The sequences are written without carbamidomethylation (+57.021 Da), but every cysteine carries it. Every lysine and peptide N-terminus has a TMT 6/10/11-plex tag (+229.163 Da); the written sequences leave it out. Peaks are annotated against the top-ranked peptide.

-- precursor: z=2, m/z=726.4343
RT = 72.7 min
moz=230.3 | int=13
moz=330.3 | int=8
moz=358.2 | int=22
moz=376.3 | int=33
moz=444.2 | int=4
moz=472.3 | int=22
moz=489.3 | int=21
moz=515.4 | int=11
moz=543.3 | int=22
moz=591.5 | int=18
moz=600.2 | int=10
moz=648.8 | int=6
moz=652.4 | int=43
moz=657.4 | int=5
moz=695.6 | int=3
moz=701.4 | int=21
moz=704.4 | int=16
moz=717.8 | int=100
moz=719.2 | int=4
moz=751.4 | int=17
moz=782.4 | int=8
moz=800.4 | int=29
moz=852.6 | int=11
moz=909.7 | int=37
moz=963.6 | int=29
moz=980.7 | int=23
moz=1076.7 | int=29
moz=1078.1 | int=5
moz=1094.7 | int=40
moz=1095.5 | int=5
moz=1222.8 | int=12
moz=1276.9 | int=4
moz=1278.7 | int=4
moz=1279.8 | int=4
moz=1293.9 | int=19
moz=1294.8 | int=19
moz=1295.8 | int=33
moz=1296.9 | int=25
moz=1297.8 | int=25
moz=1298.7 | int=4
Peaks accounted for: 376.3: y1 +K | 489.3: y2 +L | 652.4: y3 +Y | 751.4: y4 +V | 852.6: y5 +T | 909.7: y6 +G | 980.7: y7 +A | 1094.7: y8 +N | 358.2: b1 +Q | 472.3: b2 +N | 543.3: b3 +A | 600.2: b4 +G | 701.4: b5 +T | 800.4: b6 +V | 963.6: b7 +Y | 782.4: b6-H2O | 330.3: a1 | 444.2: a2 | 515.4: a3 | 1076.7: b8 or y8-H2O | 717.8: precursor-H2O++ | 1095.5: y8 isotope
Sequences that fit:
  QNAGTVYLK [near certain, 99%]
Theoretical neutral mass: 1450.8550 Da
Precursor error: -0.6 ppm
Intensity explained: 71%
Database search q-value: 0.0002

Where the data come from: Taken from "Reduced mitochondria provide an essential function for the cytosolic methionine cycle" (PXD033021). The origin of the sample is Paratrimastix pyriformis. Experimental condition: material: cells; tmt channels: differential centrifugation subcellular fractions (LOPIT). The protease here was trypsin. Recorded with CID fragmentation (instrument: Orbitrap Fusion). Low-resolution MS/MS; allow 0.5 m/z on fragment masses.